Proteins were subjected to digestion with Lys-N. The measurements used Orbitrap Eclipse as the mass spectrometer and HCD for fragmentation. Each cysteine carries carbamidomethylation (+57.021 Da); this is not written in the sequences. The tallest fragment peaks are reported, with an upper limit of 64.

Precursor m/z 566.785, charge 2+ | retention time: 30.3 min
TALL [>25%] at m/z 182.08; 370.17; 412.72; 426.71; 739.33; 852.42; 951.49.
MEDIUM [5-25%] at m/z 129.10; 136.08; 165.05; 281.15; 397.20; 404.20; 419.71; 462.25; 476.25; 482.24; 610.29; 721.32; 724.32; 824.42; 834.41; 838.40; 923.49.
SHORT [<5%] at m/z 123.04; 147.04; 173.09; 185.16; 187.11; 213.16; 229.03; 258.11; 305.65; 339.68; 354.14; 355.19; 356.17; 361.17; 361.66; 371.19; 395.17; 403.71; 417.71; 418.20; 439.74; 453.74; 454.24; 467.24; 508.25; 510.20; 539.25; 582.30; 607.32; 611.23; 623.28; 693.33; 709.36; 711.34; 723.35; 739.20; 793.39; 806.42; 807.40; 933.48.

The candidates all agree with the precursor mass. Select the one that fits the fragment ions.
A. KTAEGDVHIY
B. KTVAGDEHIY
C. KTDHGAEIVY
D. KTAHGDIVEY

Answer: C
Matches among the b and y ions: 5 for A, 5 for B, 11 for C and 5 for D.

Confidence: confident, 99%
Ions assigned: 136.08 Y immonium | 182.08 y1 | 185.16 internal IV-CO | 213.16 internal IV | 258.11 internal GAE | 281.15 y2 | 305.65 b6^2 | 361.17 b7-H2O^2 | 361.66 b7-NH3^2 | 370.17 b7^2 | 371.19 internal GAEI | 395.17 internal HGAE | 417.71 b8-H2O^2 | 418.20 b8-NH3^2 | 426.71 b8^2 | 454.24 a4 | 467.24 b9-H2O^2 | 476.25 b9^2 | 482.24 b4 | 582.30 a6 | 610.29 b6 | 711.34 a7 | 721.32 b7-H2O | 739.33 b7 | 824.42 a8 | 834.41 b8-H2O | 852.42 b8 | 923.49 a9 | 933.48 b9-H2O | 951.49 b9